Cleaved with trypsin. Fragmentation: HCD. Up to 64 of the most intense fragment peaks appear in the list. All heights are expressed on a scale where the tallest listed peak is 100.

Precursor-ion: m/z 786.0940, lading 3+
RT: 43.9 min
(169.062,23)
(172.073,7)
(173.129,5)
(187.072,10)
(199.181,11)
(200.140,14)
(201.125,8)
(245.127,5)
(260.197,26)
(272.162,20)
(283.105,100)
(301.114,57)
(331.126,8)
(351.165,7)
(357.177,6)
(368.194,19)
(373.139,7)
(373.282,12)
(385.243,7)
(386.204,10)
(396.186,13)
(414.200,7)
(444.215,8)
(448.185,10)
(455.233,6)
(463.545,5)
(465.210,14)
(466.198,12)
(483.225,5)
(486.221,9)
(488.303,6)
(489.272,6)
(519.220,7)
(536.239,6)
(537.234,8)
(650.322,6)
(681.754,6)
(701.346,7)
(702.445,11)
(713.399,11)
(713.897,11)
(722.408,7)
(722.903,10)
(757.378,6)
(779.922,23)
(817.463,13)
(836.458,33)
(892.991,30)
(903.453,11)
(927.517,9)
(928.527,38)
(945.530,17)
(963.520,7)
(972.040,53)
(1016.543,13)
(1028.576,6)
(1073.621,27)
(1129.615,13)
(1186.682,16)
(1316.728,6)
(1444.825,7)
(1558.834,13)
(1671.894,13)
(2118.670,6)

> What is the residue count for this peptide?
Its length is 21 residues.

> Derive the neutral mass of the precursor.
Take the m/z, subtract 1.00728, multiply what remains by 3, and you get 2355.260 Da.

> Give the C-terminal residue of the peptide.
Lysine (K)

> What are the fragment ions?
260.197 y2 +LK, 373.282 y3 +I, 488.303 y4 +D, 702.445 y6 +TL, 817.463 y7 +D, 945.530 y8 +Q, 1073.621 y9 +K, 1186.682 y10 +I, 722.408 y12^2 +QE, 1558.834 y13 +D, 779.922 y13^2, 1671.894 y14 +I, 836.458 y14^2, 892.991 y15^2 +I, 928.527 y16^2 +A, 972.040 y17^2 +S, 1028.576 y18^2 +L, 187.072 b2 +EG, 301.114 b3 +N, 414.200 b4 +L, 927.517 y8-18, 713.399 y12-18^2, 713.897 y12-17^2, 963.520 y17-17^2, 169.062 b2-18, 283.105 b3-18, 396.186 b4-18, 483.225 b5-18, 386.204 a4, 172.073 internal-GN, 173.129 internal-LS-28, 201.125 internal-LS, 272.162 internal-LSA, 357.177 internal-IDQ, 373.139 internal-DQE, 385.243 internal-LSAI, 486.221 internal-IDQE, 722.903 y12^2 iso1

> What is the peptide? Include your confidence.
EGNLSAIIDQEIKQDTLDILK - almost certain

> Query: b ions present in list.
b2, b3 and b4.

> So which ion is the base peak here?
The ion observed at m/z 283.105 is b3-18. It represents the first 3 residues (EGN), charge 1+ after loss of water.

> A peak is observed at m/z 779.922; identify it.
You are looking at y13^2 at m/z 779.922, which corresponds to the last 13 residues (DQEIKQDTLDILK), charge 2+.